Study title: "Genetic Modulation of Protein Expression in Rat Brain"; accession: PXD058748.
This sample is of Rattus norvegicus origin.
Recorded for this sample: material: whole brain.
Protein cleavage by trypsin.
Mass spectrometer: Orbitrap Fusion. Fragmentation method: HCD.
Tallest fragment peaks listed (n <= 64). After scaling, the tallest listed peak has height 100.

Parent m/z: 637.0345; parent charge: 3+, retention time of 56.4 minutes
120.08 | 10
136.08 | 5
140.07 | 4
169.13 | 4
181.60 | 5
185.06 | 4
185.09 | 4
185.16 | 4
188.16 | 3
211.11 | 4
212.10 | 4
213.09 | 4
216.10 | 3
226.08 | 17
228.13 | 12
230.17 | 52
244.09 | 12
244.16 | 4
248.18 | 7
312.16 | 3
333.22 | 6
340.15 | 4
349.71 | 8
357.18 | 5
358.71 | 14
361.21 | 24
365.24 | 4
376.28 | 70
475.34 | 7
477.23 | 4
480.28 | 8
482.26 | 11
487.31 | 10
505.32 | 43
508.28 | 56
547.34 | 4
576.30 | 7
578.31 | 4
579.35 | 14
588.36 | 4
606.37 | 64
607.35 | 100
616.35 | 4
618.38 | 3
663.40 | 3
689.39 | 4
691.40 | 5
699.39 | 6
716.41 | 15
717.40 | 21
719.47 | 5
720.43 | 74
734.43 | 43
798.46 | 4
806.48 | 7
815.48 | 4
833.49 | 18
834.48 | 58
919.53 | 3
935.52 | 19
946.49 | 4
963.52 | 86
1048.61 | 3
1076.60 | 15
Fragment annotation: F immonium (120.08) | NE-CO internal (216.10) | NE-H2O internal (226.08) | LN internal (228.13) | cleaved tag (230.17) | NE internal (244.09) | y2-H2O++ (244.16) | a1 (333.22) | LNE internal (357.18) | y4-H2O++ (358.71) | b1 (361.21) | y1 (376.28) | a2 (480.28) | y2-H2O (487.31) | y2 (505.32) | b2 (508.28) | a3 (579.35) | y3-H2O (588.36) | y3 (606.37) | b3 (607.35) | y4-H2O (716.41) | y4-NH3 (717.40) | b4 (720.43) | y4 (734.43) | a5 (806.48) | y5-H2O (815.48) | y5 (833.49) | b5 (834.48) | a6 (935.52) | b6-NH3 (946.49) | b6 (963.52) | a7 (1048.61) | b7 (1076.60)
Leading candidate: (tmt)-MFVLNELVQTEK(tmt)
Certainty: 0.99
Mods: a TMT 6/10/11-plex tag on the N-terminus and a TMT 6/10/11-plex tag on K12 | Molecular formula: C81[13C]8H147N17[15N]2O24S | Theoretical neutral mass: 1908.0796 Da | From protein: Kalirin (Kalrn, P97924) | Location: 1903-1914 | Species: Rattus norvegicus | Observed mass: 1908.082 Da